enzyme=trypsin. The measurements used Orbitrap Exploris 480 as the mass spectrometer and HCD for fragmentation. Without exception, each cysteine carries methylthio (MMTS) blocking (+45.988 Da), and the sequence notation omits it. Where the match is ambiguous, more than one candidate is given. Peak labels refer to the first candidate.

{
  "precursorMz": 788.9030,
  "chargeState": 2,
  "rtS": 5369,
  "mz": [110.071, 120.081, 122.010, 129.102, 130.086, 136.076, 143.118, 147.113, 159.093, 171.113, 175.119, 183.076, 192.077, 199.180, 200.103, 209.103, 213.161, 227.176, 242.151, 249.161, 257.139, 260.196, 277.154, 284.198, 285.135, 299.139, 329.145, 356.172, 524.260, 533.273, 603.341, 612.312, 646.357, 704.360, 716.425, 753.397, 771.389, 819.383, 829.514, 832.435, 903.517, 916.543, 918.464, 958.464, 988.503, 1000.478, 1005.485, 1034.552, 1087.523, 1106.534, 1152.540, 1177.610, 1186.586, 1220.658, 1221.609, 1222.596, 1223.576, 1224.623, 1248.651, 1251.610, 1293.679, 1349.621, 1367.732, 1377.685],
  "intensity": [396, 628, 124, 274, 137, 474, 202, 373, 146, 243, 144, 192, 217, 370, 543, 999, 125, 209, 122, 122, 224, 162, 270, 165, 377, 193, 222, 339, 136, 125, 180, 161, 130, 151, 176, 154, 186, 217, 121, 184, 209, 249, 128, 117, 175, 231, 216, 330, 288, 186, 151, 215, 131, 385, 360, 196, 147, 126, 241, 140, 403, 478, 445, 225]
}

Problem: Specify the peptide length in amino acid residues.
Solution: 14 amino acid residues.

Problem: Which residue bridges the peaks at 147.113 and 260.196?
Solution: The distance between the peaks is 113.083, which fits the residue mass of leucine or isoleucine (L/I), 113.084.

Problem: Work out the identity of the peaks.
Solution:
y1: 147.113
y2: 260.196
y5: 603.341
y6: 716.425
y7: 829.514
y8: 916.543
y10: 1177.610
y11: 1248.651
y12: 1377.685
b2: 200.103
b3: 329.145
y1-H2O: 129.102
y1-NH3: 130.086
b2-NH3: 183.076

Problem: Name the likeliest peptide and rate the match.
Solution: AQEANM(ox)SLLDEVLK
Chance of being right: 99%